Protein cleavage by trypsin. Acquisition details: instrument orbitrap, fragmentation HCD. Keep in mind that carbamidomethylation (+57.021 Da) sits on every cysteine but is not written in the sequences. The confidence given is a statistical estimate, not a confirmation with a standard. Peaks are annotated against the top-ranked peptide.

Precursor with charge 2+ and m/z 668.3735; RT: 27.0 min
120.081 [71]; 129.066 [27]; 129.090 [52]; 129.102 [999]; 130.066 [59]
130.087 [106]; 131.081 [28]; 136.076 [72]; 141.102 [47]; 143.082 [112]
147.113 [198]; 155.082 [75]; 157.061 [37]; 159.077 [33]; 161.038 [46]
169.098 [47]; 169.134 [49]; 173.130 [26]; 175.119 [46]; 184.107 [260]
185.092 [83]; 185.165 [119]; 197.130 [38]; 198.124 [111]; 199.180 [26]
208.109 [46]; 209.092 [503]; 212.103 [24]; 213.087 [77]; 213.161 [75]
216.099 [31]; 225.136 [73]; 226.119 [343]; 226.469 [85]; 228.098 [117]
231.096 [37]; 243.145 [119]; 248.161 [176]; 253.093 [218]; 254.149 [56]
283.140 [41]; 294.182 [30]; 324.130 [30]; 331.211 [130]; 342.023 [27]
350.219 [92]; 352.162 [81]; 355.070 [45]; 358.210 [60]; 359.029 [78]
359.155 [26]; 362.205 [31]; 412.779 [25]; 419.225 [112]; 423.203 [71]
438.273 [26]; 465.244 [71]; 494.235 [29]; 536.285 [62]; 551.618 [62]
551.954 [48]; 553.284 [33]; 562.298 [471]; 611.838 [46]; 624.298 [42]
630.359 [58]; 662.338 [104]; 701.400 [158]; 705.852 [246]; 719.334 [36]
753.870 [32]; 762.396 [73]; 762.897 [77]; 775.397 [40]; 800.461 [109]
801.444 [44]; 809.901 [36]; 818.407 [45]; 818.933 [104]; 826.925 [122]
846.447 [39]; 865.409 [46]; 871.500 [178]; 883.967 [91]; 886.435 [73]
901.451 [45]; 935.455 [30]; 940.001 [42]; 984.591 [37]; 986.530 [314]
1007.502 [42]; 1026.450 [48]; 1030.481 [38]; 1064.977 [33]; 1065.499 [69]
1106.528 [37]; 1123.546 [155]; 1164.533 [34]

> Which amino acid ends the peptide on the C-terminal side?
Residue: arginine (R).

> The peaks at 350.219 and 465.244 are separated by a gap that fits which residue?
The step is 115.025; aspartate (D) has residue mass 115.027 and matches it.

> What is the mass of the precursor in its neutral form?
(m/z − 1.00728) × 2 = 1334.732 Da.

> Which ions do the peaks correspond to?
175.119 = y1, 331.211 = y3, 630.359 = y6, 701.400 = y7, 800.461 = y8, 871.500 = y9, 986.530 = y10, 562.298 = y11 2+, 611.838 = y12 2+, 213.161 = b2, 350.219 = b3, 465.244 = b4, 536.285 = b5, 553.284 = y11-H2O 2+, 185.165 = a2, 324.130 = HDA internal, 352.162 = VHD internal, 423.203 = VHDA internal

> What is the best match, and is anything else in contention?
1. IVHDAVAAIDGVR: almost certain

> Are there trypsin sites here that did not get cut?
None were missed.

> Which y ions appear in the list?
y1, y3, y6, y7, y8, y9, y10, y11 and y12.

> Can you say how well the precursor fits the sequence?
That is an error of +1.3 ppm, since the calculated m/z is 668.3726.

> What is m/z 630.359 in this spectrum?
Peak m/z 630.359 -> y6: the last 6 residues (AIDGVR), charge 1+.